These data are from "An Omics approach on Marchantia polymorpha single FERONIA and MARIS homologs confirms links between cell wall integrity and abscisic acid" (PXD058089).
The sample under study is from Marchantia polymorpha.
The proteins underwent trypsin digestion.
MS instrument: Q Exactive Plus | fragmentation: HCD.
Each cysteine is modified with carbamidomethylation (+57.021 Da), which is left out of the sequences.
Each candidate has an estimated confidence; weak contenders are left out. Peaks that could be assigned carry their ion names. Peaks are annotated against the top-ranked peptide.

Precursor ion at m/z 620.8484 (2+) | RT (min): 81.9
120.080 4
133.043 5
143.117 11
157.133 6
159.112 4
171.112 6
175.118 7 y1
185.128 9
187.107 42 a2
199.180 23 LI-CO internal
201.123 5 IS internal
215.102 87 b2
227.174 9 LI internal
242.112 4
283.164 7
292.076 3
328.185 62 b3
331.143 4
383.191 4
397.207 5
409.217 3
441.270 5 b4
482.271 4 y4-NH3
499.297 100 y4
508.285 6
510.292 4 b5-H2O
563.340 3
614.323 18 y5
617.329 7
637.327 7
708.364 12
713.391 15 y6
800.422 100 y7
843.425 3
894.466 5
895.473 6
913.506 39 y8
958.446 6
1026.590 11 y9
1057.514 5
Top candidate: DVLISVDPLNR [confident]
PTMs: none
Molecular formula: C54H93N15O18
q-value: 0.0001
Source protein: FAD-binding PCMH-type domain-containing protein (AXG93_815s1590, A0A176W2R4)
Residues: 472-482
Protein's organism: Marchantia polymorpha
Residues the ladder does not order: D1-V2, P8-N10